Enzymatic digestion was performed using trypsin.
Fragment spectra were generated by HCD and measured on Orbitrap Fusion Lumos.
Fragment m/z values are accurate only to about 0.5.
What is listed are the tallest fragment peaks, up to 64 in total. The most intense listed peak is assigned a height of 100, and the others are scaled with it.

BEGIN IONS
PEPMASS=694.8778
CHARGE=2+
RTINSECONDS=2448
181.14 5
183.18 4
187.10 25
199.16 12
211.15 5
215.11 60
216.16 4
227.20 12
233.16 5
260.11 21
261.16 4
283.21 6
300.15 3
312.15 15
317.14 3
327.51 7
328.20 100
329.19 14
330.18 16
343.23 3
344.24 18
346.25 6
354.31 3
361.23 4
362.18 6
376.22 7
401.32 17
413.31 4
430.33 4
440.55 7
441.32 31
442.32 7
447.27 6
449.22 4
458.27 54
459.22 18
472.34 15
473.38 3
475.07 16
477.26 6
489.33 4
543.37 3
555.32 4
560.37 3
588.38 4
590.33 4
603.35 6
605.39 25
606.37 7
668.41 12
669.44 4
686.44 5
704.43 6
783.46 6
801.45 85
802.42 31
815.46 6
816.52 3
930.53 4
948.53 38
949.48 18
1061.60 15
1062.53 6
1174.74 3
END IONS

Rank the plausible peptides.
DVILFPTMKPID
Confidence in the match: 0.99

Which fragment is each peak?
187.10 (a2), 215.11 (b2), 300.15 (a3), 328.20 (b3), 344.24 (y3), 401.32 (y7++), 413.31 (a4), 441.32 (b4), 442.32 (b4 isotope), 472.34 (y4), 473.38 (y4 isotope), 475.07 (y8++), 560.37 (a5), 588.38 (b5), 603.35 (y5), 668.41 (b6-NH3), 669.44 (b6-NH3 isotope), 704.43 (y6), 783.46 (y7-H2O), 801.45 (y7), 802.42 (y7 isotope), 930.53 (y8-H2O), 948.53 (y8), 949.48 (y8 isotope), 1061.60 (y9), 1062.53 (y9 isotope), 1174.74 (y10)

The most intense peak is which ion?
It is b3 at m/z 328.20: the first 3 residues (DVI), charge 1+.

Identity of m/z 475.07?
The identity of the m/z 475.07 peak is y8++: the last 8 residues (FPTMKPID), charge 2+.

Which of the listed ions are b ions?
b2, b3, b4 and b5.